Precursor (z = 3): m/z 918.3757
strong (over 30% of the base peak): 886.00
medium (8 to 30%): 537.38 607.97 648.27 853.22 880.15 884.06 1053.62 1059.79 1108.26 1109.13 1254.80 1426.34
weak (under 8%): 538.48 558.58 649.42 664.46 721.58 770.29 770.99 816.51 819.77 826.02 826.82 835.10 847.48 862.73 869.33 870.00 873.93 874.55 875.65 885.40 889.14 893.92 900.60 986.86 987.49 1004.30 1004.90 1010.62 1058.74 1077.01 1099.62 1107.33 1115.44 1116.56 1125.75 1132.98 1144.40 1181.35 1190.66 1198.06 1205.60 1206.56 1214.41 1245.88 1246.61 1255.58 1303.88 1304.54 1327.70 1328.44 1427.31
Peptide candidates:
1) NFKEEPEIQVLS[Phospho]DDDS[Phospho]DEEQVK, 0.99
Formula: C109H171N27O52P2 | Calculated monoisotopic mass: 2752.1042 Da | Error: +0.4 ppm | Backbone bonds with an ion: 8 of 21 | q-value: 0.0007 | Observed mass: 2752.105 Da | Residues whose order the peaks leave open: N1-F2, K3-E5, P6-I8, S12-D13, D14-E19, Q20-K22
Fragment matches:
  607.97 b10++
  648.27 b5+
  649.42 b5+ iso1
  770.29 y12++
  819.77 y13++
  884.06 y14++
  886.00 prec-H3PO4+++
  987.49 b8+
  1053.62 y17++
  1077.01 b18-H3PO4++
  1115.44 b9+
  1116.56 b9+ iso1
  1144.40 y9+
  1190.66 b19++
  1205.60 b20-H3PO4++
  1246.61 y20++
  1254.80 b20++ or b21-H3PO4++
  1327.70 b11+
  1328.44 y11-H3PO4+
  1426.34 y11+
  1427.31 y11+ iso1

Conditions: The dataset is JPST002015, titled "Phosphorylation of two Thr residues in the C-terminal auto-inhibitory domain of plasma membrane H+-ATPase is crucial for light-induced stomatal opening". The analysed material came from Arabidopsis thaliana. Experimental condition: material: guard cell protoplasts; extract: phosphopeptides (HAMMOC enrichment). The enzyme used for digestion was trypsin. The peptides were measured on LTQ Orbitrap. Expect fragment mass errors of up to 0.5 m/z.